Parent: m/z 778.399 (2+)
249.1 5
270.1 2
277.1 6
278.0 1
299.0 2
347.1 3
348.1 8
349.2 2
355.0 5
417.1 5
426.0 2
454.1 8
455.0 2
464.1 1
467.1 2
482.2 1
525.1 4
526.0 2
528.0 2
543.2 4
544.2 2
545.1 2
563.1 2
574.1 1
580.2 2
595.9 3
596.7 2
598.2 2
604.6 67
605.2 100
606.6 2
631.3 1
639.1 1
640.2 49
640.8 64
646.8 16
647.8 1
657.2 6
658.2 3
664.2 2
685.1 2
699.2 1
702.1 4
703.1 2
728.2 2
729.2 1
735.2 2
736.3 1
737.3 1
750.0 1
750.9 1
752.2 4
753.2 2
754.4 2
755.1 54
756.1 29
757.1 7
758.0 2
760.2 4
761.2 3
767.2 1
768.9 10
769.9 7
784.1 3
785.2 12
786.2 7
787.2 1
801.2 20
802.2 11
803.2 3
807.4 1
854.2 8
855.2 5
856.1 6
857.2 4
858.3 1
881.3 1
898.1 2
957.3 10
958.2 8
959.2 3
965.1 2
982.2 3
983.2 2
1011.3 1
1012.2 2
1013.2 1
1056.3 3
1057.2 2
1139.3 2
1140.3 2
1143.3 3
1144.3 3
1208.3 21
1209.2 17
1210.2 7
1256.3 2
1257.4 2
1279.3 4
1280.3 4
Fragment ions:
249.1  a2
277.1  b2
348.1  b3
528.0  y5-NH3
605.2  y11++
640.8  y12++
702.1  b6
703.1  b6 isotope
755.1  y7
756.1  y7 isotope
768.9  p-H2O++
784.1  b7-NH3
801.2  b7
802.2  b7 isotope
854.2  y8
855.2  y8 isotope
982.2  y9
1208.3  y11
1209.2  y11 isotope
Best match: YIAPEQVPIQFGGH [very high]
PTMs: none; Theoretical neutral mass: 1554.7831 Da; Explained intensity: 51%

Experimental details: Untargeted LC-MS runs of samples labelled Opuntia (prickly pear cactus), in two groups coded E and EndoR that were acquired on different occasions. Protease for the digest: trypsin. Fragmentation | CID. Fragments were measured at unit resolution, so match them within 0.5 m/z.